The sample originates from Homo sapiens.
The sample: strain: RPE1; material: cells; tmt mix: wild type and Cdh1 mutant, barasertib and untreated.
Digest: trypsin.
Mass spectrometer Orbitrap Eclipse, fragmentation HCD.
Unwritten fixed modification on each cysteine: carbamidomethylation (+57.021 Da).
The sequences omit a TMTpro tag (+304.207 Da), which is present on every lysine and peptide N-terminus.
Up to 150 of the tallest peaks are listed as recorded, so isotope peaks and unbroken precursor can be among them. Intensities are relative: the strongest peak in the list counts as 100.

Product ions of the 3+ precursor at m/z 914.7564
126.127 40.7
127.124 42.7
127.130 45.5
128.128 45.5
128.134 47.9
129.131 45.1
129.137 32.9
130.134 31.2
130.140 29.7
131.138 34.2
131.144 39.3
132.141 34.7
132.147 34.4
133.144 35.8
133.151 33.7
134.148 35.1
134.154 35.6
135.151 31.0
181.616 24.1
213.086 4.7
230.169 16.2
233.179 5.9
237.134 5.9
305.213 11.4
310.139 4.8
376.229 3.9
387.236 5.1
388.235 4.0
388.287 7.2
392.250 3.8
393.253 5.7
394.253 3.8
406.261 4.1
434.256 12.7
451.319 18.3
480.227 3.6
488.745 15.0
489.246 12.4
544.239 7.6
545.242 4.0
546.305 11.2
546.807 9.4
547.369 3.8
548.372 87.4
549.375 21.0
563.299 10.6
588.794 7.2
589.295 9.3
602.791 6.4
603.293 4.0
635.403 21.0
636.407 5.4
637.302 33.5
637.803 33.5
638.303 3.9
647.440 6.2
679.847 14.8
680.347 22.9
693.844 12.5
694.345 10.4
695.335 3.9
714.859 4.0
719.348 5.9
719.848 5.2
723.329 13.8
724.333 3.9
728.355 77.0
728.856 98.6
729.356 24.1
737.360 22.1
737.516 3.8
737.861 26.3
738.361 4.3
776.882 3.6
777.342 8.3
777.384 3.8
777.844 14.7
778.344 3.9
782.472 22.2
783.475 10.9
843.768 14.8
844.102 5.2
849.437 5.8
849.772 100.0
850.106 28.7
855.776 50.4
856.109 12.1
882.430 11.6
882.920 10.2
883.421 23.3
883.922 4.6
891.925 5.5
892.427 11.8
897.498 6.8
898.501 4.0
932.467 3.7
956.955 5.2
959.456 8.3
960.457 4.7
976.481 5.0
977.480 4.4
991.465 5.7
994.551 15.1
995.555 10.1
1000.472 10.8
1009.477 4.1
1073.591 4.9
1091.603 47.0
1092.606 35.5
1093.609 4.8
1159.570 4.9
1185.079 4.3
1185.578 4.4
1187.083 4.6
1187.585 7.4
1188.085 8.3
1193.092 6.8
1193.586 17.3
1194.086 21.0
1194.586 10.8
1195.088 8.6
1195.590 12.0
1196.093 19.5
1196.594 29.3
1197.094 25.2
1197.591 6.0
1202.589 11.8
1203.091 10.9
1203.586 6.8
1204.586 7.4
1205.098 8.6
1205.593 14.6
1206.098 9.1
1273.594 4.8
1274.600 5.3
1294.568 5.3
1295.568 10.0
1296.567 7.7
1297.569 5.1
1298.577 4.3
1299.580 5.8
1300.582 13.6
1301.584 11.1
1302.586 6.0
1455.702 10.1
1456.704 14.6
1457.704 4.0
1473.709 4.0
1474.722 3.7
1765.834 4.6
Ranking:
1) EECPRPMS[+79.9663]IS[+79.9663]PPDFSPK, 99%
Modifications: phosphorylation on S8 and phosphorylation on S10
Calculated mass: 2741.2492 Da
Matched intensity: 54%
Bonds covered: 12 of 16
Source protein: Microtubule-associated protein 1B (MAP1B, P46821)
Location: 1611-1627
Species: Homo sapiens
Measured neutral mass: 2741.247 Da
Stretches of unproven order: P4-R5, P6-M7, S8-S10
Fragment assignments: 451.319: y1; 548.372: y2; 635.403: y3; 782.472: y4; 897.498: y5; 994.551: y6; 1091.603: y7; 546.305: y7^2; 434.256: b1; 563.299: b2; 723.329: b3; 976.481: b5; 488.745: b5^2; 1204.586: b7; 602.791: b7^2; 1073.591: y7-H2O; 959.456: b5-NH3; 480.227: b5-NH3^2; 1273.594: b8-H3PO4; 637.302: b8-H3PO4^2; 693.844: b9-H3PO4^2; 777.342: b10-H3PO4^2; 406.261: a1; 695.335: a3; 310.139: int. PPD; 544.239: int. PPDFS; 305.213: tag ion; 126.127: tag reporter; 127.124: tag reporter; 127.130: tag reporter; 128.128: tag reporter; 128.134: tag reporter; 129.131: tag reporter; 129.137: tag reporter; 130.134: tag reporter; 130.140: tag reporter; 131.138: tag reporter; 131.144: tag reporter; 132.141: tag reporter; 132.147: tag reporter; 133.144: tag reporter; 133.151: tag reporter; 134.148: tag reporter; 134.154: tag reporter; 135.151: tag reporter; 489.246: b5^2+i; 545.242: int. PPDFS+i; 546.807: y7^2+i; 549.375: y2+i; 603.293: b7^2+i; 636.407: y3+i; 637.803: b8-H3PO4^2+i; 638.303: b8-H3PO4^2+2i; 694.345: b9-H3PO4^2+i; 724.333: b3+i; 777.844: b10-H3PO4^2+i; 778.344: b10-H3PO4^2+2i; 783.475: y4+i; 898.501: y5+i; 960.457: b5-NH3+i; 977.480: b5+i; 995.555: y6+i; 1092.606: y7+i; 1093.609: y7+2i; 1274.600: b8-H3PO4+i